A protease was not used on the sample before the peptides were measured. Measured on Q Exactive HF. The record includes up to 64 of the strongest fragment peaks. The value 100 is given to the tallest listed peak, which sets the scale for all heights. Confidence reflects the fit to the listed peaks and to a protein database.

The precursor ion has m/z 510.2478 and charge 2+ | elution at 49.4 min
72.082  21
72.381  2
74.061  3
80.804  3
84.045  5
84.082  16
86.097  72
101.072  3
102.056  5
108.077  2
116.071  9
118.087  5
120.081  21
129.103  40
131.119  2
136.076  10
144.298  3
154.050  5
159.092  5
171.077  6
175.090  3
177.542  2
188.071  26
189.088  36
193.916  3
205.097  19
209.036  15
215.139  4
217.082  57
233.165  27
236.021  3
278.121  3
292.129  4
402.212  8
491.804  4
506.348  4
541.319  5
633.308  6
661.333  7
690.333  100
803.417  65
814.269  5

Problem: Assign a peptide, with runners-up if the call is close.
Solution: SELGGRQSW - very high, 99%

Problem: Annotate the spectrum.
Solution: 205.097 [y1], 292.129 [y2], 633.308 [y5], 690.333 [y6], 803.417 [y7], 402.212 [y7²⁺], 217.082 [b2], 189.088 [a2], 84.045 [imm(E-H2O)], 86.097 [imm(L/I)], 101.072 [imm(Q)], 102.056 [imm(E)], 159.092 [imm(W)]

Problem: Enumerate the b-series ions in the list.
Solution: b2.

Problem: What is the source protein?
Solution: Protein crumbs homolog 2 (CRB2, Q5IJ48), residues 791 to 799.